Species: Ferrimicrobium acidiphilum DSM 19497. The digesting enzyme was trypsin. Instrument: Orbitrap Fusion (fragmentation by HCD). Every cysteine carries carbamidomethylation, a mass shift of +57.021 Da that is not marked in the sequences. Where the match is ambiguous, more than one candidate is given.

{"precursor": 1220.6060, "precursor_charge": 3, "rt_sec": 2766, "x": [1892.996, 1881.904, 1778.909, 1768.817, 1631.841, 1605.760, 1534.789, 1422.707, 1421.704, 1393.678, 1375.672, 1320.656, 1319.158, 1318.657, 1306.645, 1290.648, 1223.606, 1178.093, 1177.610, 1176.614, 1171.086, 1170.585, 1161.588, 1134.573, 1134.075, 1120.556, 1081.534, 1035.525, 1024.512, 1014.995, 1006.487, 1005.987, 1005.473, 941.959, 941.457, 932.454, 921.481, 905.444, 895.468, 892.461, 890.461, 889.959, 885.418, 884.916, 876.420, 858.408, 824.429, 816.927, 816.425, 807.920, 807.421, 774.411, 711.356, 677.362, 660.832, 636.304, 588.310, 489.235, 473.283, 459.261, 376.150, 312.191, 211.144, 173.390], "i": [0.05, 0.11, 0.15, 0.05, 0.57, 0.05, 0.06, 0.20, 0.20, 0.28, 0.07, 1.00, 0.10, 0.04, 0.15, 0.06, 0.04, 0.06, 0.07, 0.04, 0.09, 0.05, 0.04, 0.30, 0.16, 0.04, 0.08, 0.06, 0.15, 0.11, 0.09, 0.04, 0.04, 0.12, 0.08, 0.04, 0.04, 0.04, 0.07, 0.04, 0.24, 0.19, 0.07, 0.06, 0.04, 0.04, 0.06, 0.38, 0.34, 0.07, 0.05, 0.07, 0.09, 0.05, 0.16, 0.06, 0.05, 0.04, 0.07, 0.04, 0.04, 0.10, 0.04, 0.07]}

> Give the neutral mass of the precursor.
By the relation M = (m/z − 1.00728) × 3, M is 3658.796 Da.

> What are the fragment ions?
b2-NH3+ 211.144, internal PLT 312.191, internal PN[+0.9840]Y 376.150, internal FPLT 459.261, y4+ 473.283, internal PN[+0.9840]YI 489.235, y5+ 588.310, internal PN[+0.9840]YIF 636.304, y12++ 660.832, b7+ 677.362, y13++ 711.356, y7+ 774.411, y15-H2O++ 807.421, y15-H2O++ isotope 807.920, y15++ 816.425, y15++ isotope 816.927, b8+ 824.429, b18++ 884.916, b18++ isotope 885.418, y16++ 889.959, y16++ isotope 890.461, b9+ 895.468, y8+ 921.481, b19-H2O++ 932.454, b19++ 941.457, b19++ isotope 941.959, b20-H2O++ 1005.987, b20++ 1014.995, b10+ 1024.512, y9+ 1035.525, b11+ 1081.534, y20++ 1134.075, y20++ isotope 1134.573, b23-H2O++ 1161.588, b23++ 1170.585, b23++ isotope 1171.086, y11+ 1223.606, b14+ 1306.645, y25++ 1318.657, y25++ isotope 1319.158, y12+ 1320.656, b15-H2O+ 1375.672, b15+ 1393.678, y13+ 1421.704, y13+ isotope 1422.707, y14+ 1534.789, b17+ 1605.760, y15+ 1631.841, b18+ 1768.817, y16+ 1778.909, b19+ 1881.904

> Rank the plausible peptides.
VKGGTAYFAEGPGASPN[+0.9840]YIFPLTPSTNFSVDNLAR
P(correct): 0.95
Alternative assignments: nothing close